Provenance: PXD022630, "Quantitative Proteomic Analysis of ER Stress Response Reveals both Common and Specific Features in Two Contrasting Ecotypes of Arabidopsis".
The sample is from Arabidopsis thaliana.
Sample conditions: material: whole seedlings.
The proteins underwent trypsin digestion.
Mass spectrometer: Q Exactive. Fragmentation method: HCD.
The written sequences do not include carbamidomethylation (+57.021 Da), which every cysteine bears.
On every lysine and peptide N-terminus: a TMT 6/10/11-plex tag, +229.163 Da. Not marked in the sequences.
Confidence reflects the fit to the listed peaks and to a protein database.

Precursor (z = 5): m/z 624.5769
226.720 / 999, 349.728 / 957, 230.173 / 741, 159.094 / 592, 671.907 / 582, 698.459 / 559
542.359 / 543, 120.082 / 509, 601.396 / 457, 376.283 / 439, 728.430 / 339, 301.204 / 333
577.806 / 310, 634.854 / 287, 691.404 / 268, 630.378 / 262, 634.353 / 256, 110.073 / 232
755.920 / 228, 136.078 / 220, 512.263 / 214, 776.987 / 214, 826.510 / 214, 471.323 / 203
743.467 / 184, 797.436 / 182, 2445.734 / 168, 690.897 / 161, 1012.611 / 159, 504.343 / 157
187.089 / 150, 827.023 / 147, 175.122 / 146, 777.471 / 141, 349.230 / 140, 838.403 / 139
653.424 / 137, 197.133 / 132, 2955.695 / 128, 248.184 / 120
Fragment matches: y1 376.283, y2 504.343, y3 601.396, y4 698.459, y4²⁺ 349.728, b3 471.323, b4 542.359, b5 728.430, b9²⁺ 671.907, b11²⁺ 776.987, b12²⁺ 826.510, immonium W 159.094, whole tag 230.173, b12²⁺ isotope 827.023
Putative peptide: AAVAWEAGKPLVIEEVEVAPPQK
Estimated confidence: 0.99
Next best: -
Modifications: only the fixed ones
Elemental formula: C136[13C]12H239N30[15N]3O39
Monoisotopic mass: 3117.8047 Da
Precursor mass error: +13.9 ppm
Intensity explained: 50%
Neutral mass: 3117.848 Da
Order taken from the database: A1-V3, E6-K9, P10-L11, I13-A19